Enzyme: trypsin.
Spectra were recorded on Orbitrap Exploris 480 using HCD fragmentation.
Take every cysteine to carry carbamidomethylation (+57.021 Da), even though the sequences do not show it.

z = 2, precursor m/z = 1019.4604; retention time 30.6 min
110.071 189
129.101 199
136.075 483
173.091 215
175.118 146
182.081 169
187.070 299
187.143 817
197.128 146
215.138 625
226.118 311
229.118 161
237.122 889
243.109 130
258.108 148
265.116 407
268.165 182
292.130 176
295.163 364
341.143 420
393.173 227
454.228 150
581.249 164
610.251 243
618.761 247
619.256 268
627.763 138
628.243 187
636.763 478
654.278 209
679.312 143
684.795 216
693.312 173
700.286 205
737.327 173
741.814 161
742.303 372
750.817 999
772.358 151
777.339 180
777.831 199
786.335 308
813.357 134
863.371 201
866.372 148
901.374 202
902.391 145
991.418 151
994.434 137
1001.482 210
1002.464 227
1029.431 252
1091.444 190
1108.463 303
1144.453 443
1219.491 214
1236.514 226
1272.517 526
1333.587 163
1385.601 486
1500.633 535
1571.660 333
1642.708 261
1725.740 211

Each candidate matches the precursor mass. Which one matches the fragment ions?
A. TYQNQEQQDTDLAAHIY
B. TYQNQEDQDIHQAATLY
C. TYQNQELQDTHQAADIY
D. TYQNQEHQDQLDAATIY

D
Count of matched b and y ions: 5 for A, 9 for B, 4 for C and 15 for D.

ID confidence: confident, 99%
What each peak is: 182.081 y1+ | 295.163 y2+ | 265.116 b2+ | 393.173 b3+ | 901.374 b7+ | 1029.431 b8+ | 1144.453 b9+ | 1272.517 b10+ | 636.763 b10++ | 1385.601 b11+ | 1500.633 b12+ | 750.817 b12++ | 1571.660 b13+ | 786.335 b13++ | 1642.708 b14+ | 627.763 b10-H2O++ | 628.243 b10-NH3++ | 684.795 b11-NH3++ | 741.814 b12-H2O++ | 742.303 b12-NH3++ | 1725.740 b15-H2O+ | 863.371 b15-H2O++ | 237.122 a2+ | 173.091 internal AT | 187.070 internal DA | 187.143 internal TI-CO | 197.128 internal TI-H2O | 215.138 internal TI | 229.118 internal LD | 243.109 internal QN | 258.108 internal QE | 292.130 internal YQ | 110.071 H immonium | 136.075 Y immonium